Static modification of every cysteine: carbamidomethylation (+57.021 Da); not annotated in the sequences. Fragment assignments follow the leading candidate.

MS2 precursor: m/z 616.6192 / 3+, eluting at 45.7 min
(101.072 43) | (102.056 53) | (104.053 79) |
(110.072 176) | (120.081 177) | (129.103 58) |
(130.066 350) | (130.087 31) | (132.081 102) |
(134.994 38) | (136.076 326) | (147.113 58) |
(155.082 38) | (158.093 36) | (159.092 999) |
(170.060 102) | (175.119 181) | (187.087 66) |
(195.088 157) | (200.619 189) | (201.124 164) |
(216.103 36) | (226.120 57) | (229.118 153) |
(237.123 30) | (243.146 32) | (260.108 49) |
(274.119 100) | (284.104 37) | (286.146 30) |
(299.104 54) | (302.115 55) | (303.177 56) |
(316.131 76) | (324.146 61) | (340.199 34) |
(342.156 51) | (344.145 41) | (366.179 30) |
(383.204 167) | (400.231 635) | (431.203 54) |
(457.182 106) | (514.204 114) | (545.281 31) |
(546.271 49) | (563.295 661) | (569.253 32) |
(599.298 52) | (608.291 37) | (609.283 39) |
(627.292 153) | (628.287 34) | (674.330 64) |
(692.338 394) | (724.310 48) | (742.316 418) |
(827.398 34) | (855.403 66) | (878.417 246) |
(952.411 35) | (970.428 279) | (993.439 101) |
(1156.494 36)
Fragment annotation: 175.119 = y(1), 303.177 = y(3), 400.231 = y(4), 200.619 = y(4)++, 563.295 = y(5), 692.338 = y(6), 878.417 = y(7), 993.439 = y(8), 195.088 = b(2), 342.156 = b(3), 457.182 = b(4), 514.204 = b(5), 627.292 = b(6), 742.316 = b(7), 855.403 = b(8), 970.428 = b(9), 158.093 = y(1)-NH3, 383.204 = y(4)-NH3, 546.271 = y(5)-NH3, 674.330 = y(6)-H2O, 431.203 = y(7)-NH3++, 324.146 = b(3)-H2O, 609.283 = b(6)-H2O, 724.310 = b(7)-H2O, 952.411 = b(9)-H2O, 599.298 = a(6), 155.082 = int. PG, 201.124 = int. LD-CO, 226.120 = int. PGA, 229.118 = int. LD, 274.119 = int. DW-CO, 302.115 = int. DW, 316.131 = int. WE, 344.145 = int. DLD, 102.056 = imm E, 110.072 = imm H, 120.081 = imm F, 136.076 = imm Y, 159.092 = imm W
Candidates:
* HGFDGLDLDWEYPGAR: 0.99
Calculated mass: 1846.8275 Da | Precursor mass error: +4.5 ppm | Explained intensity: 82% | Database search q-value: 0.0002 | Residues the ladder does not order: H1-G2, G14-A15

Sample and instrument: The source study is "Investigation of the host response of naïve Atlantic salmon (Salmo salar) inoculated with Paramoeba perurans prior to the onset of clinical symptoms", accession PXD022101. Biological source: Salmo salar. The digestion used trypsin. Instrument and fragmentation method: Q Exactive, HCD.